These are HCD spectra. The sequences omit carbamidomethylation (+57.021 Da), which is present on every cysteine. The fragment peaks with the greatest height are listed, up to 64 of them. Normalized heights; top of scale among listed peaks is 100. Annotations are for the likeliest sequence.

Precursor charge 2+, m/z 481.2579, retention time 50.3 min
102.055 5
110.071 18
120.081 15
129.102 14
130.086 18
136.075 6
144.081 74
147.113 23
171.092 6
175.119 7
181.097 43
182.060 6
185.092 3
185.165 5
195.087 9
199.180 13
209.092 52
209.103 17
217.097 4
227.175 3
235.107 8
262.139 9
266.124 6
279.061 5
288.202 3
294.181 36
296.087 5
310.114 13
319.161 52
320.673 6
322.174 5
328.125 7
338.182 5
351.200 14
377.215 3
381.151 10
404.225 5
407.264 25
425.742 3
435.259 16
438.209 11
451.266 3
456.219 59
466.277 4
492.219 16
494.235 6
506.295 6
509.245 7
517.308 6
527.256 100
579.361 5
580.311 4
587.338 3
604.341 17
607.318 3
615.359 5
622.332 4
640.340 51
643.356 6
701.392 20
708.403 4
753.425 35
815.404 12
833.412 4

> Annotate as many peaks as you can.
* 147.113 = y1 +K
* 262.139 = y2 +D
* 319.161 = y3 +G
* 456.219 = y4 +H
* 527.256 = y5 +A
* 640.340 = y6 +L
* 320.673 = y6^2
* 753.425 = y7 +L
* 377.215 = y7^2
* 425.742 = y8^2 +P
* 209.092 = b2 +[-17.0265]-QP
* 322.174 = b3 +L
* 435.259 = b4 +L
* 506.295 = b5 +A
* 643.356 = b6 +H
* 815.404 = b8 +GD
* 129.102 = y1-H2O
* 130.086 = y1-NH3
* 438.209 = y4-H2O
* 509.245 = y5-H2O
* 622.332 = y6-H2O
* 181.097 = a2
* 294.181 = a3
* 407.264 = a4
* 615.359 = a6
* 195.087 = int. HG
* 199.180 = int. LL-CO
* 209.103 = int. AH
* 227.175 = int. LL
* 266.124 = int. AHG
* 310.114 = int. HGD
* 381.151 = int. AHGD
* 110.071 = H immonium

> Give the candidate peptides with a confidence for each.
[-17.0265]-QPLLAHGDK
Estimated confidence: 0.99

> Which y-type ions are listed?
y1, y2, y3, y4, y5, y6, y7 and y8.

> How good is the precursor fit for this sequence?
The m/z should be 481.2587 in theory, so the error is -1.7 ppm.

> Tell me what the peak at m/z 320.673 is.
The peak at m/z 320.673 is assigned to y6^2, which represents the last 6 residues (LAHGDK), charge 2+.

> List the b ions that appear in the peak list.
b2, b3, b4, b5, b6 and b8.